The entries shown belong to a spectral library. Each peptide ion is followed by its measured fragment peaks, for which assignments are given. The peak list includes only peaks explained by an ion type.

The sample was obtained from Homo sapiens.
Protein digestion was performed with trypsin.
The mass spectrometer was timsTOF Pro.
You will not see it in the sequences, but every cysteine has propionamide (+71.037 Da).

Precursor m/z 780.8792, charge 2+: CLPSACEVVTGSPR
260.144(18) (a2+)
416.224(17) (y4+)
430.177(28) (PSAC internal)
444.229(13) (a4+)
472.218(16) (b4+)
517.281(35) (y5+)
525.249(14) (b5-H2O+)
536.756(14) (y10-NH3++)
543.258(13) (b5+)
616.346(89) (y6+)
658.284(19) (PSACEV internal)
684.840(12) (y13-H2O++)
715.404(88) (y7+)
844.446(99) (y8+)
1018.495(28) (y9+)
1089.536(54) (y10+)
1176.560(48) (y11+)
1273.623(1000) (y12+)
ID confidence: almost certain